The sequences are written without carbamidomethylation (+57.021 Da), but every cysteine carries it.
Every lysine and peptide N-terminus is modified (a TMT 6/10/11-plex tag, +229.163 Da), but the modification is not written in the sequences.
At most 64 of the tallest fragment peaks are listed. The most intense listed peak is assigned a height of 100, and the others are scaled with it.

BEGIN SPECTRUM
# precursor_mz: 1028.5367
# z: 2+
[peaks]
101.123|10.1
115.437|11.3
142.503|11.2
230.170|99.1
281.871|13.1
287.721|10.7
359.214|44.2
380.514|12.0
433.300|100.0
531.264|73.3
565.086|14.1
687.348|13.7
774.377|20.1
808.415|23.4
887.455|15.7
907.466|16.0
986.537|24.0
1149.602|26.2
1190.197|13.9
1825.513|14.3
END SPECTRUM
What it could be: {"EGDVGSLVYVMEDGK": "very strong"}
Chemical formula: C84[13C]8H148N18[15N]2O30S | Monoisotopic mass: 2055.0600 Da | Error: -0.6 ppm | Cleavages seen: 9 of 14 | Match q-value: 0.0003 | Protein match: cGMP-dependent protein kinase 1 (PRKG1, Q13976) | Taxon: Homo sapiens | Order not shown by the fragments: G2-D3, V4-G5, M11-D13, G14-K15
Peak assignments: y2 (433.300), y5 (808.415), y6 (907.466), b1 (359.214), b3 (531.264), b5 (687.348), b6 (774.377), b7 (887.455), b8 (986.537), b9 (1149.602), cleaved tag (230.170)

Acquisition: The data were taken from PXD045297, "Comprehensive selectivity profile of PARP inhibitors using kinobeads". Sample source (organism): Homo sapiens. The sample: material: lysate mix of HEK293, K-562, HepG2 cells and placenta; method: kinobeads pull-down, TMT labelled. The enzyme used for digestion was trypsin.